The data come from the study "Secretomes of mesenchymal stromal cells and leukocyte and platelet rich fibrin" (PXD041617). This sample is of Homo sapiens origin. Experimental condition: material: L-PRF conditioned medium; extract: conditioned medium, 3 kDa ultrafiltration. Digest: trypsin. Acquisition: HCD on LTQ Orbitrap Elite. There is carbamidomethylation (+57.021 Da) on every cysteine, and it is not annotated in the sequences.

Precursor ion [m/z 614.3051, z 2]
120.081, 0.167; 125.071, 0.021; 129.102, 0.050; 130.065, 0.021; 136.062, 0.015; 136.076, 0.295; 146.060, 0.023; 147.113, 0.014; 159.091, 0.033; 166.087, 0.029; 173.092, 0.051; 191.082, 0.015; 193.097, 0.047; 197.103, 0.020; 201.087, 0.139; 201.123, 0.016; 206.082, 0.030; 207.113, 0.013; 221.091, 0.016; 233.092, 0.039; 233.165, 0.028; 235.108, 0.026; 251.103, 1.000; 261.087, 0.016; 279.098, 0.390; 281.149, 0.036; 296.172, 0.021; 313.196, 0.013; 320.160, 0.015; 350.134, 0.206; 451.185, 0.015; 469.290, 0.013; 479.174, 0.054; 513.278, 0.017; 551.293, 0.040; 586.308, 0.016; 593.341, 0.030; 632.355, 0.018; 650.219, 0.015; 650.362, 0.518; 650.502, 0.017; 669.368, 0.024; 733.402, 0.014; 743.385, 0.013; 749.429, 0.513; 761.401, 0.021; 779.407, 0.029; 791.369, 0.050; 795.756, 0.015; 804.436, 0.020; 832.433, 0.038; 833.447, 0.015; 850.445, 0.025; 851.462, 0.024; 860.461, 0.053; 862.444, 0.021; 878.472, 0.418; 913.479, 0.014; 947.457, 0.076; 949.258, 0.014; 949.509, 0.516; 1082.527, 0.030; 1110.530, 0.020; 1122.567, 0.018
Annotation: 281.149 [y(2)], 593.341 [y(5)], 650.362 [y(6)], 749.429 [y(7)], 878.472 [y(8)], 949.509 [y(9)], 279.098 [b(2)], 350.134 [b(3)], 479.174 [b(4)], 791.369 [b(7)], 947.457 [b(9)], 1110.530 [b(10)], 320.160 [y(3)-H2O], 860.461 [y(8)-H2O], 261.087 [b(2)-H2O], 251.103 [a(2)], 451.185 [a(4)], 1082.527 [a(10)], 173.092 [internal AE-CO], 193.097 [internal GY-CO], 201.087 [internal AE], 207.113 [internal YA-CO], 221.091 [internal GY], 235.108 [internal YA], 313.196 [internal VGR], 136.076 [Y immonium]
Call: DYAEVGRVGYV (near certain, 99%)
Elemental formula: C55H82N14O18
Error: +2.0 ppm
Cleavages seen: 8 of 10
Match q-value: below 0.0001
Species: Homo sapiens
Measured neutral mass: 1226.596 Da